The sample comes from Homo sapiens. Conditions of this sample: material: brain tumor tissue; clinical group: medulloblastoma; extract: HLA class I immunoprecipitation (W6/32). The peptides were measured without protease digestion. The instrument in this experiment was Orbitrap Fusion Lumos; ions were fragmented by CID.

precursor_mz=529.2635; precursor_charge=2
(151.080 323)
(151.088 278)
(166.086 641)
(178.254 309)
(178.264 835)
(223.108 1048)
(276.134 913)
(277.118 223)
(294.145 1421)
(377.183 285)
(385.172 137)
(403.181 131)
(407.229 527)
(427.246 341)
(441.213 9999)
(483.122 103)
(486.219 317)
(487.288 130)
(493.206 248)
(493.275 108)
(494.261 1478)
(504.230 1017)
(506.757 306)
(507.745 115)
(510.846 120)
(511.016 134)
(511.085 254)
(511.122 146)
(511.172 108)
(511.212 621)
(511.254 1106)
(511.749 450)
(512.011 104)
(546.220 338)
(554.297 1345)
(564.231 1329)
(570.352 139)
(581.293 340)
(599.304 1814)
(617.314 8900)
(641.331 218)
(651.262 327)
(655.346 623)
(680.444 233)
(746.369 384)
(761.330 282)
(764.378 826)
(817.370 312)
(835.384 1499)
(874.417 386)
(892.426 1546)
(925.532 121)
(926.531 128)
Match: AETTTLFQF
Assignment confidence: 0.99
Other candidates: nothing close
Formula: C49H72N10O16
Theoretical neutral mass: 1056.5128 Da
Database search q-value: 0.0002
Source protein: Collagen alpha-3(VI) chain (COL6A3, P12111)
Residues: 2627-2635
Species: Homo sapiens
Observed mass: 1056.512 Da
Ions assigned: y1 at 166.086 | y2-H2O at 276.134 | y2-NH3 at 277.118 | y2 at 294.145 | b4-H2O at 385.172 | b4 at 403.181 | y3 at 441.213 | b5-H2O at 486.219 | b5 at 504.230 | y4 at 554.297 | b6-H2O at 599.304 | b6 at 617.314 | y5 at 655.346 | b7-H2O at 746.369 | b7 at 764.378
Further peaks fit a co-eluting peptide: EEGTFSLAGF (2+), giving y2 at 223.108 | y4 at 407.229 | y5 at 494.261 | b5 at 564.231 | y6 at 641.331 | b6 at 651.262 | b8 at 835.384